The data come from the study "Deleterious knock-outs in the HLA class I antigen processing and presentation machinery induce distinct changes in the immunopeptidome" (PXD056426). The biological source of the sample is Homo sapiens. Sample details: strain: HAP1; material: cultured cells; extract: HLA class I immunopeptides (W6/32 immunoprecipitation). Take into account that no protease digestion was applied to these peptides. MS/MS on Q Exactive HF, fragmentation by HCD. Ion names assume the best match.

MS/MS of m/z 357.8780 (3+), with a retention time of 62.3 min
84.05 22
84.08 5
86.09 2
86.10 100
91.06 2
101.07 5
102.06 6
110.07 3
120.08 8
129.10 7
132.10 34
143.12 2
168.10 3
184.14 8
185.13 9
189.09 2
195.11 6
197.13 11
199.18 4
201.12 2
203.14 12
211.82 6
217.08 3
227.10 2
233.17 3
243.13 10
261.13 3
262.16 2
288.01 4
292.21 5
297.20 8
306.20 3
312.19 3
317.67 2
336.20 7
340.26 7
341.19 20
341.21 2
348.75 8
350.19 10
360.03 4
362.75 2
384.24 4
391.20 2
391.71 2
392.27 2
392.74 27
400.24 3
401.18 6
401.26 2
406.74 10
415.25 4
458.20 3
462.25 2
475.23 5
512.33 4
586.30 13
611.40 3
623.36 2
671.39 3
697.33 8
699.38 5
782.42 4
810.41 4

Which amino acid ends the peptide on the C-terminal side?
L/I (leucine or isoleucine).

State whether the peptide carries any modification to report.
No modifications to list.

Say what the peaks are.
132.10: y1 | 401.18: b3 | 458.20: b4 | 586.30: b5 | 699.38: b6 | 350.19: b6 2+ | 406.74: b7 2+ | 243.13: y2-NH3 | 341.19: b6-H2O 2+ | 462.25: b8-NH3 2+ | 671.39: a6 | 84.05: imm(E-H2O) | 84.08: imm(K-NH3) | 86.10: imm(L/I) | 101.07: imm(Q) | 102.06: imm(E)

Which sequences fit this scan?
REDGKIIQL
Match confidence: high